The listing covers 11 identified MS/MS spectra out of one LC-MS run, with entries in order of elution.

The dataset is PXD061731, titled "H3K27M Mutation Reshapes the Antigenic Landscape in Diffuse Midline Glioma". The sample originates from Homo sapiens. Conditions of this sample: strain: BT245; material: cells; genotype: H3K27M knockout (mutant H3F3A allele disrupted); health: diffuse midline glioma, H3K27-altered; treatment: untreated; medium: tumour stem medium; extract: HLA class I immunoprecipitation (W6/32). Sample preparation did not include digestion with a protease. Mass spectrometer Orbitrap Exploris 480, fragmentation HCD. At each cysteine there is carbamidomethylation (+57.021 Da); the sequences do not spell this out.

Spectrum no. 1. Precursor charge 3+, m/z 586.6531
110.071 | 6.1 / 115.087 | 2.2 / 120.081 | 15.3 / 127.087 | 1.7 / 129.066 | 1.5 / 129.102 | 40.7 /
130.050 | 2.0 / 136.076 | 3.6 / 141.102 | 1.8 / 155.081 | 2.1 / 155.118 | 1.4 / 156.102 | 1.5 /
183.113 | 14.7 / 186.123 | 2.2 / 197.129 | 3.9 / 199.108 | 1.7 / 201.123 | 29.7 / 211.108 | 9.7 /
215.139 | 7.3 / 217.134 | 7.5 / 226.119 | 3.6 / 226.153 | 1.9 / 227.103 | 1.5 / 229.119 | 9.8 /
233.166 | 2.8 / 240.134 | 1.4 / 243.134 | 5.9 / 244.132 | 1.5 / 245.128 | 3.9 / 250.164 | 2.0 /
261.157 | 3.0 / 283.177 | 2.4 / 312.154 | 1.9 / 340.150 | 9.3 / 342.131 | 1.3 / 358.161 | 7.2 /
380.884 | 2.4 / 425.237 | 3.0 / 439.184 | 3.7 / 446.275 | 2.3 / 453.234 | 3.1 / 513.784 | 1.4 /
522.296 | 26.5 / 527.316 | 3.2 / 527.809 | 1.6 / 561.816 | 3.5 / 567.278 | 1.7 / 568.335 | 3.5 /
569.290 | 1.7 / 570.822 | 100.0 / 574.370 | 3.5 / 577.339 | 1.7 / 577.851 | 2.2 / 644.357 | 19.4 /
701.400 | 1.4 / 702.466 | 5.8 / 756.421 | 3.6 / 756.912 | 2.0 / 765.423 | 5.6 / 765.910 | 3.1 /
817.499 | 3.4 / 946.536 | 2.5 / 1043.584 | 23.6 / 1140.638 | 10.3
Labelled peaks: y4 at 446.28, y5 at 574.37, y6 at 702.47, y8 at 946.54, y9 at 1043.58, y9^2 at 522.30, y10 at 1140.64, y10^2 at 570.82, y11^2 at 644.36, y13^2 at 765.42, b2 at 229.12, b3 at 358.16, y9-NH3^2 at 513.78, y10-H2O^2 at 561.82, y13-H2O^2 at 756.42, y13-NH3^2 at 756.91, b2-H2O at 211.11, b3-H2O at 340.15, b4-H2O at 453.23, a2 at 201.12, int PE-CO at 199.11, int EI-CO at 215.14, int FP-CO at 217.13, int PE at 227.10, int EI at 243.13, int FP at 245.13, int PED at 342.13, int PPED at 439.18, int PPEDK at 567.28, immonium F at 120.08
Interpretation: EVEIFPPEDKKAIRS
Match confidence: 0.99
Modifications: none
Error: +0.9 ppm
Organism: Homo sapiens

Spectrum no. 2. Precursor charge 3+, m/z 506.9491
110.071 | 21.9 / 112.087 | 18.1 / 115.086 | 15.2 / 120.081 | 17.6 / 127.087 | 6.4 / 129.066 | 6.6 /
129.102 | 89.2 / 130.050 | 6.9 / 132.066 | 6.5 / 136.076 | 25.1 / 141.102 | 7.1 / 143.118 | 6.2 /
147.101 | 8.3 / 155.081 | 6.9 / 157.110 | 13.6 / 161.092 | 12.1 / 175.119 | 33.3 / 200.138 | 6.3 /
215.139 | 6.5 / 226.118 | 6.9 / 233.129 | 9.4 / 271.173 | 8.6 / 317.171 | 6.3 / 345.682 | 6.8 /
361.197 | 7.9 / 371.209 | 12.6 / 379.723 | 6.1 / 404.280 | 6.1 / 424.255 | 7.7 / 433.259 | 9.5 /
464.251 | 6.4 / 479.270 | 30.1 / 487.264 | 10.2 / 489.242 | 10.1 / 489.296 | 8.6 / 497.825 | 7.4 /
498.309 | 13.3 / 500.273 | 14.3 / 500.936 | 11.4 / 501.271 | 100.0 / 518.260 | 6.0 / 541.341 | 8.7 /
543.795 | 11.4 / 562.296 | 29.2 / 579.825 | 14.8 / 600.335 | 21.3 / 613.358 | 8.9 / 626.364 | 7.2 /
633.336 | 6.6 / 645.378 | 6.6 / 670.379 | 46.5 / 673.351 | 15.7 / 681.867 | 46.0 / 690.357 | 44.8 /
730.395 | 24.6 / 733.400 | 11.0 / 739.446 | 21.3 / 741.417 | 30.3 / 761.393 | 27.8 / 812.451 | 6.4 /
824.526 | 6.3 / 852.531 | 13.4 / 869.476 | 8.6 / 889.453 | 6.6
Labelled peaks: y1 at 175.12, y2 at 361.20, y6^2 at 379.72, y9^2 at 479.27, y10^2 at 543.80, y11^2 at 600.34, y12^2 at 681.87, b3 at 433.26, b4 at 562.30, b5 at 633.34, b5^2 at 317.17, b6 at 690.36, b6^2 at 345.68, b7 at 761.39, b9 at 889.45, b11^2 at 579.83, y1-H2O at 157.11, y3-NH3 at 500.27, y4-NH3 at 613.36, y5-NH3 at 670.38, y6-NH3 at 741.42, y6-NH3^2 at 371.21, y7-NH3 at 812.45, y8-NH3 at 869.48, y12-NH3^2 at 673.35, a7 at 733.40, p-NH3^3 at 501.27, int AG at 129.07, immonium R-NH3 at 112.09, immonium Y at 136.08
Interpretation: RYLEAGAAGLRWR
Match confidence: 0.99
Modifications: none
Error: +2.6 ppm
Organism: Homo sapiens

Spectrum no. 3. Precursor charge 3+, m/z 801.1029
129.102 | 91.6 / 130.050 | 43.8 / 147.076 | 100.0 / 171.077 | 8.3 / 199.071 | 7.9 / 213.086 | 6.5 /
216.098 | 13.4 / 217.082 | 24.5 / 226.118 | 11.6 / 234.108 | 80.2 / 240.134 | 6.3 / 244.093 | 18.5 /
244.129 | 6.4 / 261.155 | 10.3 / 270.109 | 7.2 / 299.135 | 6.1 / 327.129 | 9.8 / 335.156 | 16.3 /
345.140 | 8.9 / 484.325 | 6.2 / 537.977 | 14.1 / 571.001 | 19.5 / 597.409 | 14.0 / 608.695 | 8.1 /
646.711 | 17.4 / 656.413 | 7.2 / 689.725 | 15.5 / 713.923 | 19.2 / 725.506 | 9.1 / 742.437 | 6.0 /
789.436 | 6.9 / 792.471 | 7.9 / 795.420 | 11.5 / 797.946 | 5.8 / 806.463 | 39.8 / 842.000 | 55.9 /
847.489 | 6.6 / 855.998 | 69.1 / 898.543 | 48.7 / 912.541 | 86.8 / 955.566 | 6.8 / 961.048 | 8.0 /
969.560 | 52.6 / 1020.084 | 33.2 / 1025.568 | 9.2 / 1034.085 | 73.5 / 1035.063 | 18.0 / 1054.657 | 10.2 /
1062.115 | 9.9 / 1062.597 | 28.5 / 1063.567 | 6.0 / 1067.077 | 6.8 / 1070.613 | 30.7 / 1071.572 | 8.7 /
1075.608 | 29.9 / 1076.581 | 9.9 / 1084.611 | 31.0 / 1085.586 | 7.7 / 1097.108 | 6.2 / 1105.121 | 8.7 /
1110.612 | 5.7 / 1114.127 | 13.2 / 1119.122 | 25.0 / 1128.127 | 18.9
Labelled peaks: y1 at 147.08, y2 at 234.11, y3 at 335.16, b4 at 484.33, b5 at 597.41, b6 at 725.51, b9 at 1054.66, b11^2 at 656.41, b12^2 at 713.92, b13^2 at 742.44, b14^2 at 806.46, b15^2 at 856.00, b16^2 at 912.54, b17^2 at 969.56, b18^2 at 1034.09, b19^2 at 1084.61, b20^2 at 1128.13, y1-NH3 at 130.05, y2-H2O at 216.10, y2-NH3 at 217.08, y19-H2O^2 at 1063.57, b14-NH3^2 at 797.95, b15-NH3^2 at 847.49, b17-NH3^2 at 961.05, b18-NH3^2 at 1025.57, b19-H2O^2 at 1075.61, b20-H2O^2 at 1119.12, int NE at 244.09, int NET-H2O at 327.13, int NET at 345.14
Interpretation: RTLLIKTVETRDGQVINETSQ
Match confidence: 0.99
Modifications: none
Error: -4.3 ppm
Organism: Homo sapiens

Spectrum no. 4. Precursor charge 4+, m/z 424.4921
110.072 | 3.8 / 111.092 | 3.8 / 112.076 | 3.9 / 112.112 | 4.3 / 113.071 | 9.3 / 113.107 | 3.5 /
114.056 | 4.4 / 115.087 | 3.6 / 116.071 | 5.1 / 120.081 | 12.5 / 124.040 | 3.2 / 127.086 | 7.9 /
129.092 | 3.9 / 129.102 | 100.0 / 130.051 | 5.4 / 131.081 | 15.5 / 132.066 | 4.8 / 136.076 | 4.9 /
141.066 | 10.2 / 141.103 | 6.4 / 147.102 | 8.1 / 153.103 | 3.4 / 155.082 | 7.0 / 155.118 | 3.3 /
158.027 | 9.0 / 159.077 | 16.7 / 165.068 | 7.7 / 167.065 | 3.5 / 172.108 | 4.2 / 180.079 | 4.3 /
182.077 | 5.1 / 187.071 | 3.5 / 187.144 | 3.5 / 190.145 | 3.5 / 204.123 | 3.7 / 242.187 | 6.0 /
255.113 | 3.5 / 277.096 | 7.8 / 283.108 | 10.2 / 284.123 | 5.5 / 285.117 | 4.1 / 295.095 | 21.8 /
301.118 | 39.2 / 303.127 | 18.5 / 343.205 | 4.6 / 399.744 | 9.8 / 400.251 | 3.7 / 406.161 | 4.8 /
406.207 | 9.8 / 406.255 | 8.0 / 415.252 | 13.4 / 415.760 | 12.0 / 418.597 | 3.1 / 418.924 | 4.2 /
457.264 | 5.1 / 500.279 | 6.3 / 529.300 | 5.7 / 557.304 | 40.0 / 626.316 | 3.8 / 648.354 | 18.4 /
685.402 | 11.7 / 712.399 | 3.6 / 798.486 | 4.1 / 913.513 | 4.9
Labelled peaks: y4 at 500.28, y5 at 557.30, y6 at 685.40, y6^2 at 343.21, y7 at 798.49, y7^2 at 399.74, y8 at 913.51, y8^2 at 457.26, y12^2 at 648.35, y13^2 at 712.40, b2 at 159.08, b4 at 400.25, b2-H2O at 141.07, a2 at 131.08, int GPE at 284.12
Interpretation: GTLKGPEVDLKGPRLD
Match confidence: 0.99
Modifications: none
Error: +1.8 ppm
Organism: Homo sapiens

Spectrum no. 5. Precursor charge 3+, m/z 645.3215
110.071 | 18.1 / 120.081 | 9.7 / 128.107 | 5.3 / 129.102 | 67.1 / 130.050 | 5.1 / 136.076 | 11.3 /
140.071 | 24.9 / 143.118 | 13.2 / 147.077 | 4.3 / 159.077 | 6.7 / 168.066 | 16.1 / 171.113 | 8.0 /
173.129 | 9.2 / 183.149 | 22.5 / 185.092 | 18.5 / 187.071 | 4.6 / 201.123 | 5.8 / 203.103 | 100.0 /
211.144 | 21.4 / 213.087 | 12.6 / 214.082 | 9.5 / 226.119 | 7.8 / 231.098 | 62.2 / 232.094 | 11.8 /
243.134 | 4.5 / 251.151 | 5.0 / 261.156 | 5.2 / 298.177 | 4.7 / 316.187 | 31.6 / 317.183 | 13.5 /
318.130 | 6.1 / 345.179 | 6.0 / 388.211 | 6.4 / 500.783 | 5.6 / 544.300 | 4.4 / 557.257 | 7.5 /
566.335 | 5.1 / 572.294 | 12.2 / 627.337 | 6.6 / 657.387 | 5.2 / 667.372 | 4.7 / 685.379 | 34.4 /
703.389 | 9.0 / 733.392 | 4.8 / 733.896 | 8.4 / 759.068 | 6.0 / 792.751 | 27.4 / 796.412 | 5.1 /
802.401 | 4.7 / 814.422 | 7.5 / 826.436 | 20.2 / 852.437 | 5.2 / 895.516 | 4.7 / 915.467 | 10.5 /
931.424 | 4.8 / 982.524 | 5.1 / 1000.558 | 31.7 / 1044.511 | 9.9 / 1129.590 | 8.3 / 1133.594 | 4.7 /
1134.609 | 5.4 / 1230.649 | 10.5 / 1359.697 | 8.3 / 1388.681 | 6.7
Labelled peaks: y3 at 316.19, y5 at 566.34, y6 at 703.39, y9 at 1000.56, y9^2 at 500.78, y11 at 1230.65, y12 at 1359.70, y16^2 at 852.44, b2 at 231.10, b3 at 318.13, y2-H2O at 201.12, y3-H2O at 298.18, y6-H2O at 685.38, b2-H2O at 213.09, b6-H2O at 557.26, a2 at 203.10, int GI-CO at 143.12, int GI at 171.11, int LP-CO at 183.15, int LP at 211.14, int SSG-H2O at 214.08, int SSG at 232.09, int IE at 243.13, int HL at 251.15, int SSGI at 345.18, int HHL at 388.21, int PTVHH at 572.29, immonium H at 110.07
Interpretation: TESSGIETEPTVHHLPLS
Match confidence: 0.98
Modifications: none
Error: -0.1 ppm
Organism: Homo sapiens

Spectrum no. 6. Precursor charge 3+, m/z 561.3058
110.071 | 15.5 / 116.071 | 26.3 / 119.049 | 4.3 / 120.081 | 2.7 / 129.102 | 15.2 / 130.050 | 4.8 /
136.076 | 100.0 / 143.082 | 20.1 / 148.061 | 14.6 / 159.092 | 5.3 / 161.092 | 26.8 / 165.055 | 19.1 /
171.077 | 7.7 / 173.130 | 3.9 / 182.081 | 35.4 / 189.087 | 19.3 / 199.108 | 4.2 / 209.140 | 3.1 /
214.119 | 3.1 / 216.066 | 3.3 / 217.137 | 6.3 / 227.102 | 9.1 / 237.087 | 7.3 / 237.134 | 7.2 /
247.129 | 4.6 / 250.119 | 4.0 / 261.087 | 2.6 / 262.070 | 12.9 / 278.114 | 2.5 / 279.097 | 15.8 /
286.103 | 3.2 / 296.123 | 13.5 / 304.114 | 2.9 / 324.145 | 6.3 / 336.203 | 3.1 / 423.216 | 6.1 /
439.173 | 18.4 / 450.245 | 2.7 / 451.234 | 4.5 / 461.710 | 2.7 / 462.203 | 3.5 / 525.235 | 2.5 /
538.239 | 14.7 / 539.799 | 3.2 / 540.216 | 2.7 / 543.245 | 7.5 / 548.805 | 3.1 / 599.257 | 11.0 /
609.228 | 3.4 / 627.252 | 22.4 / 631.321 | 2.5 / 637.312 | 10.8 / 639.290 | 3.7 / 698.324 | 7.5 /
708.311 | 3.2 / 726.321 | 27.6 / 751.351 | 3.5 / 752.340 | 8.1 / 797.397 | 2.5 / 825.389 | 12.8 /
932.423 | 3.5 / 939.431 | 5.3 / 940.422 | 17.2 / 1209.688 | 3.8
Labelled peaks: y1 at 148.06, y2 at 247.13, b11^2 at 548.81, b12 at 1209.69, y1-H2O at 130.05, b11-H2O^2 at 539.80
Interpretation: GPKLKGDVDVSLPEVE
Match confidence: 0.90
Modifications: none
Error: +1.3 ppm
Organism: Homo sapiens

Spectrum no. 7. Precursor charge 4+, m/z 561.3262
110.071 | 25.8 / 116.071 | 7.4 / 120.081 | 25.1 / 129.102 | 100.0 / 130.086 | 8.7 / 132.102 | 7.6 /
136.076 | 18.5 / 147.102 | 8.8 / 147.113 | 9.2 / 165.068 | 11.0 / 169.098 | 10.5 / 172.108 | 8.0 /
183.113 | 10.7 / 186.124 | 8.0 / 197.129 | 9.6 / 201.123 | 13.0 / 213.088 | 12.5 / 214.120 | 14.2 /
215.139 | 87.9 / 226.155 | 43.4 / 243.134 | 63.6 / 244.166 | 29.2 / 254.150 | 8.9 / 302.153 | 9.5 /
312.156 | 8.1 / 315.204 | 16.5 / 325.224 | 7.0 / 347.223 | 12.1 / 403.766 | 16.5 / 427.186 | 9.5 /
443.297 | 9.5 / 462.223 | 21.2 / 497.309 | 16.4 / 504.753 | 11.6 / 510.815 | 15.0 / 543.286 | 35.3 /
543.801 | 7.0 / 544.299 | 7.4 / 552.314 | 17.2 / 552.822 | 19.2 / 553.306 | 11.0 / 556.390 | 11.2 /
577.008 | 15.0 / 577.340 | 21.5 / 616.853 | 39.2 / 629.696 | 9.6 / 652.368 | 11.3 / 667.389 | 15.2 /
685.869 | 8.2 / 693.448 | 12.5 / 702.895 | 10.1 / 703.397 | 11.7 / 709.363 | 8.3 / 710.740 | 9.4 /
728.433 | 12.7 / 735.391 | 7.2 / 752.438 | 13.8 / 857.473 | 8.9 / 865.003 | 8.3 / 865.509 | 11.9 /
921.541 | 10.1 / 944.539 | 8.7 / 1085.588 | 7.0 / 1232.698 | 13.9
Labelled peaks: y1 at 147.11, y2 at 244.17, y3 at 315.20, y4 at 443.30, y5 at 556.39, y6 at 693.45, y6^2 at 347.22, y7^2 at 403.77, y8 at 921.54, y9^2 at 510.82, y11 at 1232.70, y11^2 at 616.85, y12^2 at 652.37, y13^2 at 702.90, y14^2 at 752.44, y16^2 at 865.00, y16^3 at 577.01, y18^3 at 629.70, y19^3 at 667.39, b2 at 243.13, y1-H2O at 129.10, y1-NH3 at 130.09, y2-H2O at 226.16, a2 at 215.14, int AP at 169.10, int IS-H2O at 183.11, int IS at 201.12, int PD at 213.09, int PDV at 312.16, int PKV at 325.22, int PDVD at 427.19, int PKVTA at 497.31, immonium H at 110.07, y16^3+i at 577.34, y13^2+i at 703.40, y16^2+i at 865.51
Interpretation: LEISAPKVTAPDVDLHLKAPK
Match confidence: 0.99
Modifications: none
Error: +1.1 ppm
Organism: Homo sapiens

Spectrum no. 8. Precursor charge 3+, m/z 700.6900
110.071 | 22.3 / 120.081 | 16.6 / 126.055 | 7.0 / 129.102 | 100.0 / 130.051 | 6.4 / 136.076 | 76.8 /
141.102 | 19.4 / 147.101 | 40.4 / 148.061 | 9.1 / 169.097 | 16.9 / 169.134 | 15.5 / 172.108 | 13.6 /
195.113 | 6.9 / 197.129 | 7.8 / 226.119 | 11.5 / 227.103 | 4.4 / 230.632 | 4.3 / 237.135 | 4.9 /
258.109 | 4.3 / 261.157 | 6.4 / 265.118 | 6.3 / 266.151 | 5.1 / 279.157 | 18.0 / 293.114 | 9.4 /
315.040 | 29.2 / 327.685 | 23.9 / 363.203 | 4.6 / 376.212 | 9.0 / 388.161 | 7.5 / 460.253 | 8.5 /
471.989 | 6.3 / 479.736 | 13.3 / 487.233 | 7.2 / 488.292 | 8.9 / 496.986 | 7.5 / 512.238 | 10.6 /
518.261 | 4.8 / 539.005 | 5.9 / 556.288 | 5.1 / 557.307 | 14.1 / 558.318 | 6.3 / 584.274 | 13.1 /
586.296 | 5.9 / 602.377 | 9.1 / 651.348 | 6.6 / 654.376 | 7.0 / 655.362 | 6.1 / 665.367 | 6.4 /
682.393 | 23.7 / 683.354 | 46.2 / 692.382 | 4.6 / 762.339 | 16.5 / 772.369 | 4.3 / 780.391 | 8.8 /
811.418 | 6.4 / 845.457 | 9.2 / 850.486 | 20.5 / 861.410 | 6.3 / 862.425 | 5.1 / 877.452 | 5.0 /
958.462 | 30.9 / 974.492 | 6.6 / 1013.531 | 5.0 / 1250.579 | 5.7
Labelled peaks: y1 at 148.06, y4 at 512.24, y6 at 762.34, y7 at 861.41, y8 at 958.46, y8^2 at 479.74, y10 at 1250.58, y13^2 at 772.37, b2 at 169.10, b3 at 266.15, b4 at 363.20, b5 at 460.25, b6 at 557.31, b9 at 850.49, b10 at 1013.53, y1-H2O at 130.05, y2-H2O at 258.11, a2 at 141.10, int SYH at 388.16, int VSYH at 487.23, int PPPPVY at 651.35, int PVSYHV at 683.35, immonium H at 110.07, immonium Y at 136.08
Interpretation: APPPPPPPVYEPVSYHVQE
Match confidence: 0.98
Modifications: none
Error: +5.6 ppm
Organism: Homo sapiens

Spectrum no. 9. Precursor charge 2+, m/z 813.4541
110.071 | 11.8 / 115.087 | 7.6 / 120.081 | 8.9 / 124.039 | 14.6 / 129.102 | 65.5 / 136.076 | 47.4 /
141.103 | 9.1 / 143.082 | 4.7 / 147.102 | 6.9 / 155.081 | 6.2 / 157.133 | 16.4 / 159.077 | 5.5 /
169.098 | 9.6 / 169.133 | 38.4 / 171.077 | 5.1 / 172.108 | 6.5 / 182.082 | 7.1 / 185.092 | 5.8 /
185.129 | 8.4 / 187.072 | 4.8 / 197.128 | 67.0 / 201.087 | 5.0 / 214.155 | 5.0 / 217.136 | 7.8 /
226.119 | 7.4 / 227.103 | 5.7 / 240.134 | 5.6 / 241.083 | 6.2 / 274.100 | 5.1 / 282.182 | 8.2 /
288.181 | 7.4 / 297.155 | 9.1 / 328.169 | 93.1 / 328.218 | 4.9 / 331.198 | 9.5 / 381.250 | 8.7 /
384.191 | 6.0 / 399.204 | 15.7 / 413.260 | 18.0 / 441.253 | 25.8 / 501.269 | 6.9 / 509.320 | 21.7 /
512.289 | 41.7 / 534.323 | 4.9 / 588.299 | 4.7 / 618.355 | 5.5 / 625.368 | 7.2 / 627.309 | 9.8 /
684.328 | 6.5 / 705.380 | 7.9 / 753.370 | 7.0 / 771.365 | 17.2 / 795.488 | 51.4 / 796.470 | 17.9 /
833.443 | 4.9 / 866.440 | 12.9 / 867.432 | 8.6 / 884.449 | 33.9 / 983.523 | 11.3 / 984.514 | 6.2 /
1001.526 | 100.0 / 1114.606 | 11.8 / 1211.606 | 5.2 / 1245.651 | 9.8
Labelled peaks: y6 at 618.36, y7 at 705.38, y8 at 833.44, y10 at 1001.53, y10^2 at 501.27, y11 at 1114.61, y12 at 1245.65, b2 at 185.13, b3 at 282.18, b4 at 381.25, b5 at 512.29, b6 at 625.37, y10-H2O at 983.52, y10-NH3 at 984.51, a2 at 157.13, int PAQ at 297.16, int PVM at 328.17, int PAQS at 384.19, int IPVM at 441.25, int PAQSKD at 627.31
Interpretation: AIPVMIPAQSKDGSIV
Match confidence: 0.99
Modifications: none
Error: +4.8 ppm
Organism: Homo sapiens

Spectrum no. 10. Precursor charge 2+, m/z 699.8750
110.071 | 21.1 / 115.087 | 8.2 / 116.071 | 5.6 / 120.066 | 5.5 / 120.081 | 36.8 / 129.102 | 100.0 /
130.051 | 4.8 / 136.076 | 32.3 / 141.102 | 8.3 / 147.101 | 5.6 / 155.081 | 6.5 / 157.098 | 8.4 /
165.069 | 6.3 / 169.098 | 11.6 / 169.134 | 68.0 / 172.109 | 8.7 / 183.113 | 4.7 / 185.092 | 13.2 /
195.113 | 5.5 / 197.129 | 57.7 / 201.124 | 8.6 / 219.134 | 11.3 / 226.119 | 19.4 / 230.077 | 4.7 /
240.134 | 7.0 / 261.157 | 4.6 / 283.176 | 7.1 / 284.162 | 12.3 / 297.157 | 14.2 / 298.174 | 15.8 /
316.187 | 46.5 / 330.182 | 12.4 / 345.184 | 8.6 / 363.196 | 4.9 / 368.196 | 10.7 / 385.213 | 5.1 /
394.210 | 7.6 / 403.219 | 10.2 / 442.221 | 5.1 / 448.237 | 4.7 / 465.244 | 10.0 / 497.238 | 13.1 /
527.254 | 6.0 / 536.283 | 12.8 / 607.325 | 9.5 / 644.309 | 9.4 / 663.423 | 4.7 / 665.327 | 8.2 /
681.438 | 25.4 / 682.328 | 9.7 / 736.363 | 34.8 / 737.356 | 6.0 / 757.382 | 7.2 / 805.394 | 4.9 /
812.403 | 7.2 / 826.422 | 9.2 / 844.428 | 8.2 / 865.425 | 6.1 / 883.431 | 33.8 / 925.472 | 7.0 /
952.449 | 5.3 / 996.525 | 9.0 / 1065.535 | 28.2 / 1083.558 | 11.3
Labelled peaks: y1 at 120.07, y2 at 219.13, y3 at 316.19, y4 at 403.22, b2 at 169.10, b3 at 240.13, b5 at 465.24, b6 at 536.28, b7 at 607.33, b8 at 736.36, b9 at 883.43, b10 at 996.53, b11 at 1083.56, y2-H2O at 201.12, y3-H2O at 298.17, y4-H2O at 385.21, b9-H2O at 865.43, b11-H2O at 1065.54, a2 at 141.10, int SPV at 284.16, int APQ at 297.16, int APQA at 368.20, int PAPQ at 394.21, int PQAAE at 497.24, int PQAAEF at 644.31, immonium F at 120.08
Interpretation: APAPQAAEFLSPVT
Match confidence: 0.90
Modifications: none
Error: +11.7 ppm
Organism: Homo sapiens

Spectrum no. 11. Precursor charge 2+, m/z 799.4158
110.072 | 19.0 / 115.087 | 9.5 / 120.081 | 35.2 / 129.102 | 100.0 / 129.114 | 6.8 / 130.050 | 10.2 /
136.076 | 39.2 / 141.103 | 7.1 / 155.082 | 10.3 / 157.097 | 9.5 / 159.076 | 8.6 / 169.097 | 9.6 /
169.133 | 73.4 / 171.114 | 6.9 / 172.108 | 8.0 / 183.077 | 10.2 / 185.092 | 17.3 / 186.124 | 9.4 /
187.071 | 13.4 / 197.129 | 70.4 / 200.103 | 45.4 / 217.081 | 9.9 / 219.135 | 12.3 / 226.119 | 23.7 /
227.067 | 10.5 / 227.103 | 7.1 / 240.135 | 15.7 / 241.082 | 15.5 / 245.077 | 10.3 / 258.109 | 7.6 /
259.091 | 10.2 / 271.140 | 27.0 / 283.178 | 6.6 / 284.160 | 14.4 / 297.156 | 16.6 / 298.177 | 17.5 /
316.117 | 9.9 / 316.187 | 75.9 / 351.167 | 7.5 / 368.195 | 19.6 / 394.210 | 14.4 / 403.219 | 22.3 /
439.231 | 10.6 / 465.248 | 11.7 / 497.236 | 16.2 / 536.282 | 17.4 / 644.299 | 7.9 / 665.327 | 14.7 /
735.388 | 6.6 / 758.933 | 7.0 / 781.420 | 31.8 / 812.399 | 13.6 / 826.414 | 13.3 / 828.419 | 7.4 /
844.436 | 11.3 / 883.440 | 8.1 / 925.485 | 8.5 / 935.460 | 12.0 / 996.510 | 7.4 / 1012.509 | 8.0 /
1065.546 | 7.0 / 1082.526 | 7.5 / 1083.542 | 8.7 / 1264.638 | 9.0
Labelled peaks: y2 at 219.14, y3 at 316.19, y4 at 403.22, b2 at 200.10, b3 at 271.14, b4 at 368.20, b5 at 439.23, b6 at 536.28, b8 at 735.39, b10 at 935.46, b11 at 1082.53, y3-H2O at 298.18, b2-NH3 at 183.08, b4-NH3 at 351.17, b13-H2O at 1264.64, a2 at 172.11, int APA at 240.14, int SPV at 284.16, int QAP at 297.16, int PAPQ at 394.21, int PAPQA at 465.25, int PQAAE at 497.24, immonium F at 120.08
Interpretation: AQAPAPQAAEFLSPVT
Match confidence: 0.99
Modifications: none
Error: +1.4 ppm
Organism: Homo sapiens